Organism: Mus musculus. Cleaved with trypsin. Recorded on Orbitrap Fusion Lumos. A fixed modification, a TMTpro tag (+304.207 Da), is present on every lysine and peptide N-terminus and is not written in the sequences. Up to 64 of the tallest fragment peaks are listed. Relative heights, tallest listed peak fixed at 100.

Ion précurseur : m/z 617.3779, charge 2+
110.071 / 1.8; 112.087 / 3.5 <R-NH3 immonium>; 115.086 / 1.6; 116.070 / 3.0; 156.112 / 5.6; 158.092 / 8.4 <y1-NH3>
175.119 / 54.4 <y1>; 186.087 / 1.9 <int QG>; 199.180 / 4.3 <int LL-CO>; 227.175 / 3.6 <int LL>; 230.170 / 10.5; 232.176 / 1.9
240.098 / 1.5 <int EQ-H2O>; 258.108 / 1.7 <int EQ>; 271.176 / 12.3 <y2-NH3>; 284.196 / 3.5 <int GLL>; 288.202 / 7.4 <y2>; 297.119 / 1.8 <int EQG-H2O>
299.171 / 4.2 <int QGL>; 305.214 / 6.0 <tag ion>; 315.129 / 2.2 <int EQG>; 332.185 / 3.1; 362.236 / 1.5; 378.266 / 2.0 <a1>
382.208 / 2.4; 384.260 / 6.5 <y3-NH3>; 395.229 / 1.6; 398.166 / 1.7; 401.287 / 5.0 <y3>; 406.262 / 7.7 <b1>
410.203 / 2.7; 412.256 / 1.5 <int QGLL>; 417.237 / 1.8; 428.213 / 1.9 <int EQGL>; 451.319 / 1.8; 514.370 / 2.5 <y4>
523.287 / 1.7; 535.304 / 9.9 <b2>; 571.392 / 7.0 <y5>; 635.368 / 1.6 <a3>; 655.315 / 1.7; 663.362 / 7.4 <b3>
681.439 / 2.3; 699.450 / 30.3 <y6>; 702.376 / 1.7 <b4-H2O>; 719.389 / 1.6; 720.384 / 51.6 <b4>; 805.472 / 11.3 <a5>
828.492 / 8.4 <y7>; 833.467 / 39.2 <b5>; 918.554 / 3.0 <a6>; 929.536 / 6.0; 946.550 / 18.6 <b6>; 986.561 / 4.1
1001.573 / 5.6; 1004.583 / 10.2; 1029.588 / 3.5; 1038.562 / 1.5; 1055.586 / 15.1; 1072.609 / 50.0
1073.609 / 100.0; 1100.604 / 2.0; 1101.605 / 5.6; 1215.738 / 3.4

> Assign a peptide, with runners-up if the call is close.
TEQGLLLR
ID confidence: almost certain, 99%

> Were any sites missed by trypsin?
None.